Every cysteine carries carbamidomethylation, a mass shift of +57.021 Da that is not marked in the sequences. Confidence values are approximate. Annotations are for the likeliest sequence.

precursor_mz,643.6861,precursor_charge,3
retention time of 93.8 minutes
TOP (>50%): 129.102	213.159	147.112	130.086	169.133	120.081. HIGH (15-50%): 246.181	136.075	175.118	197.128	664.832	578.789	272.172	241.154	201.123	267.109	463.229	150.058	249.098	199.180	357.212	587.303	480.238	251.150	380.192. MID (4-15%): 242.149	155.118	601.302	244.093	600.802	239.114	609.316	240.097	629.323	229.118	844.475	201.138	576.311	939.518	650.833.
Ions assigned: y1-H2O at 129.102, y1-NH3 at 130.086, y1 at 147.112, a2 at 213.159, b2 at 241.154, y2 at 246.181, y3-H2O at 357.212, LEH internal at 380.192, b10(2+) at 600.802, b10(2+) M+1 at 601.302, b11(2+) at 664.832, y7 at 844.475
Possible peptides:
#1 (+26)-TLEHLQLSHDQLLEVK (very low)

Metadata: The sample was prepared from Homo sapiens. Sample details: strain: OCI-AML5; material: cells. Protease: trypsin. Acquired on Q Exactive HF with HCD.